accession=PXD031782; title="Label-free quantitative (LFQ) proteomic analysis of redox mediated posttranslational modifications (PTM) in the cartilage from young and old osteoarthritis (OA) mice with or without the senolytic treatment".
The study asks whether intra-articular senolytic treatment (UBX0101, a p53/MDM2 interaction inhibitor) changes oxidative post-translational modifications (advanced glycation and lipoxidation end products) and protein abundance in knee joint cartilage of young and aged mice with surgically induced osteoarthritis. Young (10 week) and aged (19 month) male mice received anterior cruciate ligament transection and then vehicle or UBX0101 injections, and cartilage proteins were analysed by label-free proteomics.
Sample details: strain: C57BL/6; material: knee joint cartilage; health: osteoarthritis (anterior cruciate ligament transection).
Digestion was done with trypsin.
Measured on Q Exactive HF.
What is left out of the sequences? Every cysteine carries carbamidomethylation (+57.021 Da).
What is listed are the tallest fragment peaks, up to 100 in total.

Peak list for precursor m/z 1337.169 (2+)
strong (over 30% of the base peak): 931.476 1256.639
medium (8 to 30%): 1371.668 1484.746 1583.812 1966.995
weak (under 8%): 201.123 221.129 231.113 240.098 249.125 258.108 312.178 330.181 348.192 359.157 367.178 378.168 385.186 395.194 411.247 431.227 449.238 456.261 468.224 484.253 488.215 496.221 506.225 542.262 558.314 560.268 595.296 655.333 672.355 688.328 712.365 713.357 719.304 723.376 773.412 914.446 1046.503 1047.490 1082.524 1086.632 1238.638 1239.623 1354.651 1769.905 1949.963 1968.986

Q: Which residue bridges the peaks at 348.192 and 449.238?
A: Between the peaks lies a gap of 101.046, matching threonine (T), for which the residue mass is 101.048.

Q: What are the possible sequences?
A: TVFTEQPTWVIDPIDGTTNFVHR
Est. probability: 99%
Alternative assignments: n/a

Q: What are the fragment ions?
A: y11 (1256.64); y8 (931.48); y13 (1484.75); y14 (1583.81); y12 (1371.67); b2 (201.12); y11-NH3 (1239.62); internal PTWV (484.25); y9 (1046.50); internal FT (249.13); internal PTW (385.19); y11-H2O (1238.64); internal FTEQ (506.23); b5-H2O (560.27); b3 (348.19); y12-NH3 (1354.65); internal PTW-H2O (367.18); internal TEQ (359.16); internal FT-H2O (231.11); y8-NH3 (914.45); y15 (1769.91); internal EQ-H2O (240.10); internal PTWVID (712.37); b6-H2O (688.33); b4-H2O (431.23); y2 (312.18); y6 (773.41); y3 (411.25); internal EQ (258.11); b4 (449.24); b3-H2O (330.18); y4 (558.31); internal FT-CO (221.13); y5 (672.36); internal FTE (378.17); y5-NH3 (655.33)

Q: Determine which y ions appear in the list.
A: y2, y3, y4, y5, y6, y8, y9, y11, y12, y13, y14 and y15.

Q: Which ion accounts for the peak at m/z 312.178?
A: m/z 312.178 is due to y2, that is, the last 2 residues (HR), charge 1+.